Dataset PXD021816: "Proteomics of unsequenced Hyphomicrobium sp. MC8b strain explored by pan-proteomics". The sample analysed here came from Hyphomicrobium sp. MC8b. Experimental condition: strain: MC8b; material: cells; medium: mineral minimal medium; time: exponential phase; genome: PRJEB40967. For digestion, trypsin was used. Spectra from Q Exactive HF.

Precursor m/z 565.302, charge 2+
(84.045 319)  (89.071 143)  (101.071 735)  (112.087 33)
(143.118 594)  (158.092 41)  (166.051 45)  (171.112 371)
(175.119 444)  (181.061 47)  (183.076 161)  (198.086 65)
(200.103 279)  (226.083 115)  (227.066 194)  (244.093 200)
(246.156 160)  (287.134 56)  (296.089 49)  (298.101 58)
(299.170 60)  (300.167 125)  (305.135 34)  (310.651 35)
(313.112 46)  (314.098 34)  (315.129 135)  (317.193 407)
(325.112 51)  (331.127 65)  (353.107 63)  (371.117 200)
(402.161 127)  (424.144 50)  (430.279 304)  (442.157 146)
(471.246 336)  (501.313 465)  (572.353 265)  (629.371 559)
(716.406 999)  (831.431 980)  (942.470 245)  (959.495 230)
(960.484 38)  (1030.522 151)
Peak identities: 175.12 [y1+ +R], 246.16 [y2+ +A], 317.19 [y3+ +A], 430.28 [y4+ +I], 501.31 [y5+ +A], 572.35 [y6+ +A], 629.37 [y7+ +G], 716.41 [y8+ +S], 831.43 [y9+ +D], 959.50 [y10+ +Q], 1030.52 [y11+ +A], 171.11 [b2+ +VA], 299.17 [b3+ +Q], 158.09 [y1-NH3+], 300.17 [y3-NH3+], 942.47 [y10-NH3+], 471.25 [y10-H2O++], 143.12 [a2+], 200.10 [internal AQ], 244.09 [internal QD], 287.13 [internal SGAA], 313.11 [internal QDS-H2O], 315.13 [internal AQD], 331.13 [internal QDS], 402.16 [internal AQDS], 84.05 [imm. Q-NH3], 101.07 [imm. Q], 112.09 [imm. R-NH3]
Rank 1: VAQDSGAAIAAR (secure)
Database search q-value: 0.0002
Protein: DNA-directed RNA polymerase subunit beta (rpoB, A0A1I7NCW8)
Protein positions: 717-728
Residues the ladder does not order: none